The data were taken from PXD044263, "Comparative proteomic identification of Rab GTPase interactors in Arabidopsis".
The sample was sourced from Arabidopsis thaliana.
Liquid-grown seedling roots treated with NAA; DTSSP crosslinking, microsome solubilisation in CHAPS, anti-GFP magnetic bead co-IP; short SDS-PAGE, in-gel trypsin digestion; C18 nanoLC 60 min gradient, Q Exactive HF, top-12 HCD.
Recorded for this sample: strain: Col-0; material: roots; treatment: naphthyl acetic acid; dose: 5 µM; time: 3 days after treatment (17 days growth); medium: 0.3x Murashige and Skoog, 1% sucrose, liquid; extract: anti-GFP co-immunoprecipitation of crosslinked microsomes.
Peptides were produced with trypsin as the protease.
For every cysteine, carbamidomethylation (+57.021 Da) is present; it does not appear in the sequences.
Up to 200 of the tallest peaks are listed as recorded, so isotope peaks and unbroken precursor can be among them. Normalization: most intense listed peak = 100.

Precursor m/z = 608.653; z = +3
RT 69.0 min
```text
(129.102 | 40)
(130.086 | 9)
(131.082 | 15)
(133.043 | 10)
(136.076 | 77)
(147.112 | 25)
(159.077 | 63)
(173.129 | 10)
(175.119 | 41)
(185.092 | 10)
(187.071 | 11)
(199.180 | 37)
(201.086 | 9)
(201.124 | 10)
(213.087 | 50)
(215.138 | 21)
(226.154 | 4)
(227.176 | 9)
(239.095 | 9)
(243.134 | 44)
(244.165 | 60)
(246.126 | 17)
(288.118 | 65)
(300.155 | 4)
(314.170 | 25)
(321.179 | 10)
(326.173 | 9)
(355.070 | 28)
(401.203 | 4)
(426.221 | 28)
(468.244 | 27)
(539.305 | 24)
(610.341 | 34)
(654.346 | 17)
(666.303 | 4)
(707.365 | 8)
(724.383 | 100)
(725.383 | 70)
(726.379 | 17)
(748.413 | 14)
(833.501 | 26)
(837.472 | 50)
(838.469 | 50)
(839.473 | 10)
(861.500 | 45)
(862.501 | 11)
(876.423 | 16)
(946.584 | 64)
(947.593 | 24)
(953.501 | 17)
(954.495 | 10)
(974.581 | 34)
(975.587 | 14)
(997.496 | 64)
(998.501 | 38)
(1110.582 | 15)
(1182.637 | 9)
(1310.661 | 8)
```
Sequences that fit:
1. TGELIEALCINAINHR (0.99)
Calculated monoisotopic mass: 1822.9360 Da
Matched intensity: 46%
Bond coverage: 12 of 15
Residues the ladder does not order: T1-G2, E6-A7, N14-H15
Explained peaks:
131.082: a2
133.043: immonium C(cam)
159.077: b2
175.119: y1
288.118: b3
300.155: int GEL
314.170: int IEA
401.203: b4
426.221: y3
539.305: y4
610.341: y5
724.383: y6
725.383: y6 M+1
837.472: y7
838.469: y7 M+1
839.473: y7 M+2
997.496: y8
998.501: y8 M+1
1110.582: y9
1310.661: y11